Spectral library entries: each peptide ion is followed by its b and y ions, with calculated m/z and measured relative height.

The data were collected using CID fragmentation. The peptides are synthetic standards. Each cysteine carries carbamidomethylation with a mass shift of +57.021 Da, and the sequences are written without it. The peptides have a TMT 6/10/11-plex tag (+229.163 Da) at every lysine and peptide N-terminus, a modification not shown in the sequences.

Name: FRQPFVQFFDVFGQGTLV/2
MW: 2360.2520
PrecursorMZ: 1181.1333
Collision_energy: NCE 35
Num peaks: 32
533.34 54 b2
574.32 27 y6
661.40 81 b3
713.90 81 b9++
721.39 27 y7
758.45 54 b4
771.41 621 b10++
820.46 162 y8
894.48 162 b12++
905.52 81 b5
922.99 162 b13++
935.48 54 y9
987.02 756 b14++
993.02 135 y17++
1004.59 297 b6
1015.53 999 b15++
1066.05 108 b16++
1082.55 54 y10
1122.59 189 b17++
1132.65 243 b7
1229.62 54 y11
1279.71 162 b8
1357.68 54 y12
1426.78 216 b9
1541.81 783 b10
1640.88 378 b11
1700.87 54 y15
1787.95 270 b12
1828.93 27 y16
1844.97 162 b13
1973.03 54 b14
1985.03 54 y17

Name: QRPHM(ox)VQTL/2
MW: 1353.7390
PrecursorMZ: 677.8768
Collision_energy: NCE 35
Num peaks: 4
497.78 166 b6++
514.33 333 b2
561.81 999 b7++
612.33 500 b8++

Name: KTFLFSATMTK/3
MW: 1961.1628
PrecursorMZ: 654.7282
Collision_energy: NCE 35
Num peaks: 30
294.22 30 b1++
344.74 70 b2++
376.28 380 y1
418.28 340 b3++
474.82 689 b4++
477.32 689 y2
507.78 20 y7++
548.35 879 b5++
564.32 10 y8++
587.43 50 b1
591.87 999 b6++
608.36 509 y3
627.39 729 b7++
637.85 80 y9++
677.91 829 b8++
688.48 70 b2
709.41 589 y4
743.43 190 b9++
780.45 270 y5
793.95 290 b10++
835.54 40 b3
867.48 539 y6
948.63 80 b4
1014.55 190 y7
1095.70 30 b5
1127.63 40 y8
1182.73 30 b6
1253.77 10 b7
1274.70 10 y9
1354.81 20 b8

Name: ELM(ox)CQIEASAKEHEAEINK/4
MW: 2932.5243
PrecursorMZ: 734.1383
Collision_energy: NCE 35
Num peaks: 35
359.21 100 b1
376.28 166 y1
472.30 166 b2
490.32 500 y2
535.30 100 y7++
542.98 100 y10+++
571.99 33 y11+++
595.67 166 y12+++
603.40 400 y3
619.33 433 b3
638.68 133 y13+++
668.01 333 b13+++
676.38 200 y14+++
711.02 999 b14+++
772.41 100 y16+++
777.72 999 b16+++
778.45 533 y9++
779.36 166 b4
803.48 500 y5
813.96 300 y10++
815.41 533 b17+++
821.42 33 y17+++
853.43 200 b18+++
857.48 633 y11++
859.11 133 y18+++
868.46 133 b11++
893.00 766 y12++
907.42 300 b5
932.53 333 y6
957.52 932 y13++
1001.51 100 b13++
1014.06 333 y14++
1020.51 100 b6
1069.58 67 y7
1149.55 67 b7

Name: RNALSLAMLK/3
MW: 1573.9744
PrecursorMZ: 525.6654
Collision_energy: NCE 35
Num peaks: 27
245.18 20 y2++
250.66 40 b2++
286.18 30 b3++
310.70 20 y3++
342.72 70 b4++
376.28 689 y1
386.27 290 b1
402.76 10 y5++
442.78 559 b6++
446.28 20 y6++
478.30 999 b7++
489.36 659 y2
500.31 40 b2
502.82 10 y7++
538.34 20 y8++
543.82 310 b8++
571.35 20 b3
600.36 300 b9++
620.40 490 y3
684.44 40 b4
691.44 300 y4
771.47 70 b5
804.52 40 y5
884.55 70 b6
891.55 40 y6
955.59 100 b7
1086.63 40 b8

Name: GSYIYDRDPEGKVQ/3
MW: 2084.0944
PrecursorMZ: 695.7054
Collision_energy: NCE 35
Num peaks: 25
374.22 10 b2
443.76 20 y6++
537.29 50 b3
542.78 110 b7++
579.33 200 y8++
600.30 999 b8++
603.40 20 y3
636.84 10 y9++
648.82 30 b9++
650.37 120 b4
660.42 170 y4
713.35 140 b10++
718.37 30 y10++
741.86 30 b11++
774.91 30 y11++
789.47 10 y5
813.43 50 b5
856.45 40 y12++
886.52 470 y6
899.96 40 y13++
920.49 40 b12++
928.46 320 b6
970.02 30 b13++
1001.55 40 y7
1199.59 20 b8

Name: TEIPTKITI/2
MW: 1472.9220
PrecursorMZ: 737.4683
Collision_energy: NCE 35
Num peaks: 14
331.22 60 b1
460.26 559 b2
564.86 360 b6++
572.36 40 y8++
573.34 440 b3
621.40 400 b7++
670.40 10 b4
671.92 400 b8++
703.49 40 y4
771.45 20 b5
804.54 20 y5
901.59 999 y6
1014.68 280 y7
1143.72 100 y8

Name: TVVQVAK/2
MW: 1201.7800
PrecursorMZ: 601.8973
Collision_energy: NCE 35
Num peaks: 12
331.22 441 b1
376.28 999 y1
430.29 705 b2
447.31 852 y2
529.35 602 b3
546.38 558 y3
657.41 779 b4
674.44 558 y4
756.48 588 b5
773.51 881 y5
827.52 691 b6
872.58 500 y6